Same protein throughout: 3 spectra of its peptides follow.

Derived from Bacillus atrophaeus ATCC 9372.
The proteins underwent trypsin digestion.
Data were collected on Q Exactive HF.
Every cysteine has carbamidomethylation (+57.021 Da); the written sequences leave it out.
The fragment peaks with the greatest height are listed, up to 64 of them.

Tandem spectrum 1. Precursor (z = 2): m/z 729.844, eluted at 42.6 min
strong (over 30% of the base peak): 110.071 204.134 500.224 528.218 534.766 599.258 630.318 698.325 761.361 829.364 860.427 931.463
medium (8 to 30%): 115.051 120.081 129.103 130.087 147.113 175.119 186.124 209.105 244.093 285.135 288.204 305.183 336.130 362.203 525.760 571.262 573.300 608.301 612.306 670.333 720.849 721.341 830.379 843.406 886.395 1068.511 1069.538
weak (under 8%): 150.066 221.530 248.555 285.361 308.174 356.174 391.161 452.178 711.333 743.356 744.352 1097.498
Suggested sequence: GGEFHAVMGPNGTGK
Confidence in the match: very strong
Peak assignments:
imm H 110.071
b2 115.051
imm F 120.081
y1-H2O 129.103
y1-NH3 130.087
y1 147.113
y2-H2O 186.124
y2 204.134
internal-HA 209.105
b3 244.093
internal-FH 285.135
y3 305.183
internal-HAV 308.174
internal-FHA 356.174
y4 362.203
b4 391.161
a5 500.224
y11-H2O^2+ 525.760
b5 528.218
y11^2+ 534.766
a6 571.262
y6 573.300
b6 599.258
y12^2+ 608.301
y7-H2O 612.306
y7 630.318
a7 670.333
b7 698.325
p-H2O^2+ 720.849
p-NH3^2+ 721.341
y8-H2O 743.356
y8 761.361
b8 829.364
y9-NH3 843.406
y9 860.427
b9 886.395
y10 931.463
y11 1068.511
b11 1097.498

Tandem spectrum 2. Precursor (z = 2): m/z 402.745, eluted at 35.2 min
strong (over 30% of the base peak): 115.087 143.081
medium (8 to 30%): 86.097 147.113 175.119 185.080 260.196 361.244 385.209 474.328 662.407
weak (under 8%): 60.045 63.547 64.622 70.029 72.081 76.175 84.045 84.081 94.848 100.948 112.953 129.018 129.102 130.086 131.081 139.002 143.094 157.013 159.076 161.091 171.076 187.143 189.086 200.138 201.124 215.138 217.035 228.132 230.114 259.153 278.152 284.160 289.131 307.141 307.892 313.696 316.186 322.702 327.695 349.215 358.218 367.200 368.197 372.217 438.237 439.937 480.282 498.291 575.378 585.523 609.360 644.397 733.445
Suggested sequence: AASTLTIK
Confidence in the match: very strong
Peak assignments:
imm S 60.045
imm K-NH3 84.081
imm L/I 86.097
a2 115.087
y1-H2O 129.102
y1-NH3 130.086
internal-AS-CO 131.081
b2 143.081
y1 147.113
internal-AS 159.076
internal-ST-CO 161.091
internal-ST-H2O 171.076
internal-TL-CO 187.143
internal-ST 189.086
internal-TL 215.138
b3 230.114
y2 260.196
internal-TLT 316.186
y6-H2O^2+ 322.702
y7-H2O^2+ 358.218
y3 361.244
y4 474.328
y5 575.378
y6-H2O 644.397
y6 662.407
y7 733.445

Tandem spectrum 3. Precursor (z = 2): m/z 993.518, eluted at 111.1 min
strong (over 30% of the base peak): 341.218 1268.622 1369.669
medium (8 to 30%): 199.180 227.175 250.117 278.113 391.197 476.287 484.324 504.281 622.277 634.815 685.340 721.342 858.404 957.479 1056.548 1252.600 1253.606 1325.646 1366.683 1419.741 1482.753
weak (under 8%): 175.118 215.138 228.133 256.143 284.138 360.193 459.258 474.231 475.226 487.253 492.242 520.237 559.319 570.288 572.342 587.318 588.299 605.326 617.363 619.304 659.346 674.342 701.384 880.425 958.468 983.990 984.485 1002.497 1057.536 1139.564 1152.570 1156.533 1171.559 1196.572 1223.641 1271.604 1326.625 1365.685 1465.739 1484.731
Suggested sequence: LLNYITPDVVHVMMQGR
Confidence in the match: very strong
Peak assignments:
y1 175.118
a2 199.180
internal-IT 215.138
b2 227.175
internal-LN 228.133
internal-NY-CO 250.117
internal-NY 278.113
b3 341.218
y3 360.193
internal-LNY 391.197
a4 476.287
b4-NH3 487.253
internal-NYIT 492.242
b4 504.281
b5 617.363
y5 622.277
y11^2+ 634.815
y12^2+ 685.340
b6-NH3 701.384
y6 721.342
y7 858.404
y15^2+ 880.425
y8 957.479
y9 1056.548
y10 1171.559
y11 1268.622
y12 1369.669
y13-NH3 1465.739
y13 1482.753

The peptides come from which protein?
YurY (BATR1942_14270, A0ABN3ZCF9).

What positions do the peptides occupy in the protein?
AASTLTIK (2-9), GGEFHAVMGPNGTGK (30-44), LLNYITPDVVHVMMQGR (209-225).

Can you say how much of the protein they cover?
That is 40 of 261 residues, so 15%.